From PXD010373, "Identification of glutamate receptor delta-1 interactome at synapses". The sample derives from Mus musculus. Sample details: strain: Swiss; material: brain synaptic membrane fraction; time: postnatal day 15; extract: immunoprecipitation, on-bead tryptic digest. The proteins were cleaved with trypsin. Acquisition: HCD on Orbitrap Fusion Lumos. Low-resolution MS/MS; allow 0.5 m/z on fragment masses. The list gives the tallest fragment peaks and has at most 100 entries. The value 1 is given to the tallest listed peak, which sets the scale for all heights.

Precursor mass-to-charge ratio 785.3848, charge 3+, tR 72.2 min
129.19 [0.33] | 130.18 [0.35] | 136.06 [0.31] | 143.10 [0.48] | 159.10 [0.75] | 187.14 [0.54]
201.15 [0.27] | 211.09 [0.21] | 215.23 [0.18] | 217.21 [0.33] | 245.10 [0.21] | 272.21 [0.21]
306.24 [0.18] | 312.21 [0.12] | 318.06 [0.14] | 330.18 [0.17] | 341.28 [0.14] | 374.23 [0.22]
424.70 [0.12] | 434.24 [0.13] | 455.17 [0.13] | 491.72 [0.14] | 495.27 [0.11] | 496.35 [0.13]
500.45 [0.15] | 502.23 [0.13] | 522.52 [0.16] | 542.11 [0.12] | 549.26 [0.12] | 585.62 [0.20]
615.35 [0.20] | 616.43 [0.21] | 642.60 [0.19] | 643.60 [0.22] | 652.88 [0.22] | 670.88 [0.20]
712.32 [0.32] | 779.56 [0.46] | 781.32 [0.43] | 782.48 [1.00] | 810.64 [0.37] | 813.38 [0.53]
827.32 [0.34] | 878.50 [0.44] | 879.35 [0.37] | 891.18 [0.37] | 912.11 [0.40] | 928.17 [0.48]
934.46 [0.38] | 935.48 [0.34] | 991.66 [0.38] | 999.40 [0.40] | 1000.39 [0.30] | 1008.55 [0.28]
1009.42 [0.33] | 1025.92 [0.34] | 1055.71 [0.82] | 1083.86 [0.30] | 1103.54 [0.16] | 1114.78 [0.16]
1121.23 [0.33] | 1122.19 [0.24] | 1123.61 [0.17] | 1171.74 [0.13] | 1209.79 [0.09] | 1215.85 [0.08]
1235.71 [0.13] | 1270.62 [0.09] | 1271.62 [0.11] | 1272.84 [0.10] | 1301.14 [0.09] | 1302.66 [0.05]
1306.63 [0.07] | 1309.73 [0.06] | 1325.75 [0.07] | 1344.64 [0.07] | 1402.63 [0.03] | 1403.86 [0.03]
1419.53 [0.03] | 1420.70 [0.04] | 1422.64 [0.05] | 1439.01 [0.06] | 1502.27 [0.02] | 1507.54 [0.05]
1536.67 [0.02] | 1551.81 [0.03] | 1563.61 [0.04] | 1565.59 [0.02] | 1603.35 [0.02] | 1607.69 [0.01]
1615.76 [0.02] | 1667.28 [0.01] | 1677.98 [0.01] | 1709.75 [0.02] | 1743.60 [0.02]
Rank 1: LMELYERLEELDADKAEMR [probable]
Chemical formula: C100H164N26O35S2 | Error: +1.4 ppm | Matched intensity: 16% | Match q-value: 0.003 | Precursor neutral mass: 2353.133 Da | Order not shown by the fragments: Y5-D14, K15-E17, M18-R19
Peak identities:
1055.71  y_17²⁺
934.46  y_15²⁺
1121.23  y_18²⁺
217.21  a_2
136.06  immonium Y
374.23  b_3
245.10  b_2
616.43  y_5-H2O
306.24  y_2
318.06  y_5²⁺